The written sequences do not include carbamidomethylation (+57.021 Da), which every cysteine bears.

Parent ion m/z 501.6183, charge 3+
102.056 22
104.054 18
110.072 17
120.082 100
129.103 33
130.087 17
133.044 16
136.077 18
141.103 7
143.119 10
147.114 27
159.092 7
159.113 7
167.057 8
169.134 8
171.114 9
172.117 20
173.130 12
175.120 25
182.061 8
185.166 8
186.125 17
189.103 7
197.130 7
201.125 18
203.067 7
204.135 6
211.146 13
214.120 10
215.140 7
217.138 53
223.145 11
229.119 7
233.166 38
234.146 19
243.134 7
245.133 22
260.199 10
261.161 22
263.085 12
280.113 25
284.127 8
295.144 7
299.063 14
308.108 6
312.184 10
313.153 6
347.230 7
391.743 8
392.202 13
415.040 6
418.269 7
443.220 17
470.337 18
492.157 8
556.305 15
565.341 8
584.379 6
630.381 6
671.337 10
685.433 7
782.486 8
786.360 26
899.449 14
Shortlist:
  MIFLESPTNPLIK (confidence 0.99)
Calculated monoisotopic mass: 1501.8214 Da | Error: +7.7 ppm | Share of listed intensity explained: 39% | Bond coverage: 8 of 12 | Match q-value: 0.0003 | Taxon: Candida albicans | Measured neutral mass: 1501.833 Da | Stretches of unproven order: M1-I2, L4-S6, P10-L11
Marked peaks:
  102.056 immonium E
  104.054 immonium M
  120.082 immonium F
  129.103 y1-H2O
  130.087 y1-NH3
  147.114 y1
  217.138 a2
  245.133 b2
  260.199 y2
  295.144 internal PTN-H2O
  313.153 internal PTN
  391.743 y7++
  392.202 b3
  470.337 y4
  584.379 y5
  685.433 y6
  782.486 y7

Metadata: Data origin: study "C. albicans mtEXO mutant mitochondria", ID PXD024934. Organism(s): Candida albicans. The sample: material: isolated mitochondria; extract: FASP trypsin digest. Enzymatic digestion was performed using trypsin. These are HCD spectra acquired on LTQ Orbitrap Elite.